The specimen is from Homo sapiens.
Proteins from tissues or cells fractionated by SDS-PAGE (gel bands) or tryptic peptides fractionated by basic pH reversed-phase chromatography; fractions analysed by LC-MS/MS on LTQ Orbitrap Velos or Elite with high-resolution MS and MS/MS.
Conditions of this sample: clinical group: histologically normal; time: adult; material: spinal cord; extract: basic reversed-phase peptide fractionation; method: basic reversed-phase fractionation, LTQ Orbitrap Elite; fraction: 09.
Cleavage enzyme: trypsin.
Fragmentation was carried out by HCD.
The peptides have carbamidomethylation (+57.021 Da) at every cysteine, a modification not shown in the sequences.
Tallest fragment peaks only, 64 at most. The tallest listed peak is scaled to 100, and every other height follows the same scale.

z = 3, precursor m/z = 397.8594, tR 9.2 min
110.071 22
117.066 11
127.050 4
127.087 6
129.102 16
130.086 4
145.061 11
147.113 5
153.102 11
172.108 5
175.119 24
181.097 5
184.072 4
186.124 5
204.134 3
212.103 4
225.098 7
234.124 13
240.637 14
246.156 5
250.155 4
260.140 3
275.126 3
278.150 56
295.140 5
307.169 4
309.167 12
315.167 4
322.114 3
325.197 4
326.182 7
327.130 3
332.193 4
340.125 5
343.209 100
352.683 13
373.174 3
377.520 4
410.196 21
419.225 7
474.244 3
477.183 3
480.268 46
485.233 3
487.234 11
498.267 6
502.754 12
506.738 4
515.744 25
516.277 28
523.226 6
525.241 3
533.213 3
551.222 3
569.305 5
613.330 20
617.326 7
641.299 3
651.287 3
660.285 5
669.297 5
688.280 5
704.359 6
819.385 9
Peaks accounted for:
mz,ion
175.119,y1
246.156,y2
343.209,y3
172.108,y3 2+
480.268,y4
240.637,y4 2+
617.326,y5
309.167,y5 2+
704.359,y6
352.683,y6 2+
819.385,y7
410.196,y7 2+
474.244,y8 2+
502.754,y9 2+
325.197,y3-H2O
326.182,y3-NH3
117.066,int(SG-CO)
127.050,int(SG-H2O)
145.061,int(SG)
186.124,int(GK)
225.098,int(SH)
275.126,int(HH)
322.114,int(DSH-H2O)
340.125,int(DSH)
477.183,int(DSHH)
110.071,immonium H
Likeliest peptide: (carb)-GSGKDSHHPAR (secure, 99%)
Modified residues: carbamylation on the N-terminus
Formula: C47H74N20O17
Calculated mass: 1190.5541 Da
Source protein: Myelin basic protein (MBP, P02686)
Protein's organism: Homo sapiens
Precursor neutral mass: 1190.556 Da